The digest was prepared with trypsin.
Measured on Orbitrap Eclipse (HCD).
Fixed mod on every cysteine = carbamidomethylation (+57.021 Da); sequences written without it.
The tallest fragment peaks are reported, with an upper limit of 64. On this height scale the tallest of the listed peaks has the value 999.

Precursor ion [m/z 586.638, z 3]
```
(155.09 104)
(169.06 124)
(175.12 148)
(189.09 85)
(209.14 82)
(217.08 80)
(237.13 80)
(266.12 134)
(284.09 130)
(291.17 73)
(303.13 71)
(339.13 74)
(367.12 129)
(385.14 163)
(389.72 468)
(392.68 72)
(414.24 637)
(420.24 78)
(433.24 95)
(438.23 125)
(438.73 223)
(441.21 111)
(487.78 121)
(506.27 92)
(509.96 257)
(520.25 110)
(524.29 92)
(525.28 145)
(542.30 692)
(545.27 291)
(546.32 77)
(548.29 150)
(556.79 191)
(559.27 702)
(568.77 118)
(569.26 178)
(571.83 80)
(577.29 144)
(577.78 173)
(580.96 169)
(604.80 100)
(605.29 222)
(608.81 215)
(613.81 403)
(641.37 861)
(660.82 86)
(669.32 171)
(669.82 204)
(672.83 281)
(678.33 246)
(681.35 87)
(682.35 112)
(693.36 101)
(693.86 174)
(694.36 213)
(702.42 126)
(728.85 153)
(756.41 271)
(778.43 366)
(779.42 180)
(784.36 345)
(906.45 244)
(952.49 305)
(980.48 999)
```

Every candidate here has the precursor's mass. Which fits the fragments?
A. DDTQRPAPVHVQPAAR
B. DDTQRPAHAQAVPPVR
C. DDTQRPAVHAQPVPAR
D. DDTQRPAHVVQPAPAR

Option A: DDTQRPAPVHVQPAAR. b and y ions matched to peaks: 15 for A, 5 for B, 5 for C and 7 for D.

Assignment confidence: 0.99
Annotated peaks:
175.12 → y_1
414.24 → y_4
542.30 → y_5
641.37 → y_6
778.43 → y_7
389.72 → y_7^2
487.78 → y_9^2
571.83 → y_11^2
509.96 → y_14^3
548.29 → y_15^3
784.36 → b_7
392.68 → b_7^2
441.21 → b_8^2
980.48 → b_9
559.27 → b_10^2
608.81 → b_11^2
672.83 → b_12^2
525.28 → y_5-NH3
952.49 → a_9
580.96 → prec-NH3^3
189.09 → int. DT-CO
209.14 → int. VH-CO
217.08 → int. DT
237.13 → int. VH